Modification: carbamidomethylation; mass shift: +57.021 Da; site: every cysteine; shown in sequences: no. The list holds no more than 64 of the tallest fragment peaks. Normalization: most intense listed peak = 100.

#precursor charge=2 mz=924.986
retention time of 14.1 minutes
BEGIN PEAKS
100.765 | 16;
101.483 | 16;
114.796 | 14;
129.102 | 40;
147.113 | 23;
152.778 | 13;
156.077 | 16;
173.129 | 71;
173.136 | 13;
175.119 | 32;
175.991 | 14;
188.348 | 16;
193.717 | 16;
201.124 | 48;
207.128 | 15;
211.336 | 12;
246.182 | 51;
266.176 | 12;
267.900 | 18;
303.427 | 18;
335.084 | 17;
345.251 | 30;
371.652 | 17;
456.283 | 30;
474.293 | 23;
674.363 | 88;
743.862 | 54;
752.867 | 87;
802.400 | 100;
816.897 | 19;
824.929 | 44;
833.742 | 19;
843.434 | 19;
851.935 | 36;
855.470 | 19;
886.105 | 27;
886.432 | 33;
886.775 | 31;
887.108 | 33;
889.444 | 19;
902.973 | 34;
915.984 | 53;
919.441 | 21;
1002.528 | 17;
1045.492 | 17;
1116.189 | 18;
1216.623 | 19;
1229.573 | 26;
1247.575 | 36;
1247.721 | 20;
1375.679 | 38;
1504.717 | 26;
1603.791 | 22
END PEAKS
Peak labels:
129.10,y1-H2O
147.11,y1
173.13,a2
201.12,b2
246.18,y2
345.25,y3
456.28,y4-H2O
474.29,y4
743.86,b14-H2O(2+)
752.87,b14(2+)
802.40,b15(2+)
824.93,y15(2+)
851.94,b16(2+)
915.98,precursor-H2O(2+)
1045.49,b10
1229.57,b12-H2O
1375.68,b13
1504.72,b14
1603.79,b15
Assignment: TVTNADGRTETTKEVVK
Assignment confidence: 90%
Other possibilities: none found
Modifications: none
Theoretical neutral mass: 1847.9589 Da
Intensity explained: 52%
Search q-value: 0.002
Precursor neutral mass: 1847.957 Da
Residues the ladder does not order: T1-V2, T3-E10, T11-K13

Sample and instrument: Proteolysis: trypsin. The data come from Q Exactive HF-X.